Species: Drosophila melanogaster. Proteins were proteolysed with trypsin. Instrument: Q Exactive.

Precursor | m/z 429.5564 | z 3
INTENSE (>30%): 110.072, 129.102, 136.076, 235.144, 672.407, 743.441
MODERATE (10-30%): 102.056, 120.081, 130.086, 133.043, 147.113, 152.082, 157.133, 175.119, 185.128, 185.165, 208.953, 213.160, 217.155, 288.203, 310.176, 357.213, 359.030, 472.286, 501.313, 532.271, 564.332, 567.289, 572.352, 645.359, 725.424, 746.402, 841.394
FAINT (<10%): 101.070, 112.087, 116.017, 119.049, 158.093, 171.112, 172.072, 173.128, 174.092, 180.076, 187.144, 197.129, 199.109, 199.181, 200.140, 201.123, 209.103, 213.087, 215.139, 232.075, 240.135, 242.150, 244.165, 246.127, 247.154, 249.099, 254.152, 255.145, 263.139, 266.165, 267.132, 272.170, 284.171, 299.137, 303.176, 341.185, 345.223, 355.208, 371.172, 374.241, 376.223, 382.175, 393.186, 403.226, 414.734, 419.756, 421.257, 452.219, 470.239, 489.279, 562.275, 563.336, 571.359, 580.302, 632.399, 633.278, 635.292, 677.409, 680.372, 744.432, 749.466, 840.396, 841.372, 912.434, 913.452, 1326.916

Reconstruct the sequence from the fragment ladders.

The 3+ precursor ion, m/z 429.5564, has neutral mass 1285.647 Da.

y-ion ladder, read starting at the C-terminus, from H2O plus a proton (19.018):
y1 147.113: +128.095 = K
y2 284.171: +137.058 = H
y3 355.208: +71.037 = A
y4 470.239: +115.031 = D
y5 567.289: +97.050 = P
y6 680.372: +113.083 = L/I
y7 840.396: +160.024 = C(+57.02)
From the last y ion up to MH+: 446.26 = an open gap

Take a proton (1.007) as the start and read the b series from the N-terminus:
b2 263.139: +262.132 = a gap consistent with V + Y
b3 376.223: +113.084 = L/I

Joining the ladders at b 376.223 and y 840.396: 71.04 = A

Together the steps give [262.132 Da]LAC[+57.0215]LPDAHK, with each open stretch written as its mass. L is written for L/I.

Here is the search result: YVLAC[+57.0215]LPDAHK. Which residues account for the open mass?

- YV: calculated 262.132, observed 262.132
Whole peptide: calculated 1285.649 Da, measured 1285.647.

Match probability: 99%
Peaks accounted for: imm H 110.072, y1-H2O 129.102, y1-NH3 130.086, imm C(cam) 133.043, imm Y 136.076, y1 147.113, a2 235.144, b2 263.139, y2 284.171, y3 355.208, internal C[+57.0215]LP 371.172, b3 376.223, y4-H2O 452.219, y4 470.239, y5 567.289, y6 680.372, y7 840.396